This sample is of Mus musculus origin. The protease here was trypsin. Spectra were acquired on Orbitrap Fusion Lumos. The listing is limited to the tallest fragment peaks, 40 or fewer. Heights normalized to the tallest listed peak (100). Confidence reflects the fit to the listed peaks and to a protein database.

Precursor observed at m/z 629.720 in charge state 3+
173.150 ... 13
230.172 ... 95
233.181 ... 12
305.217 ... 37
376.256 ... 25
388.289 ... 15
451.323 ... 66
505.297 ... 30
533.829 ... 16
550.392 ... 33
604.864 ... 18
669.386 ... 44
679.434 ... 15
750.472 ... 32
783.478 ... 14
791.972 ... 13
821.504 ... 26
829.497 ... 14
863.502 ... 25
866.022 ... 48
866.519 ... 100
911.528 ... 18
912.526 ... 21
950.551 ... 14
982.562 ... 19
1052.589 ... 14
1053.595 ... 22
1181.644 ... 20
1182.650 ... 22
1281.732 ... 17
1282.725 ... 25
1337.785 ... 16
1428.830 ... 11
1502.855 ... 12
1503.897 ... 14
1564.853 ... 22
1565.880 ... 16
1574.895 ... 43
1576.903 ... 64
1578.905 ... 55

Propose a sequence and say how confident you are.
[TMTpro]-AEK[TMTpro]EAAEVK[TMTpro] (prob. 0.99)

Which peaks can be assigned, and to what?
451.323 -> y1, 669.386 -> b7++, 305.217 -> tag ion, 550.392 -> y2, 750.472 -> y4, 505.297 -> b2, 821.504 -> y5, 376.256 -> b1, 604.864 -> b6++, 533.829 -> b4++, 679.434 -> y3, 950.551 -> y6

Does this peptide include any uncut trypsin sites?
Number missed: 1, directly after K3.

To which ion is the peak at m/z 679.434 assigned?
At m/z 679.434 the ion is y3, which denotes the last 3 residues (EVK), charge 1+.

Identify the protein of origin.
Mitochondrial proton/calcium exchanger protein (Letm1, Q9Z2I0), residues 729 to 737.

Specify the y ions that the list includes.
y1, y2, y3, y4, y5 and y6.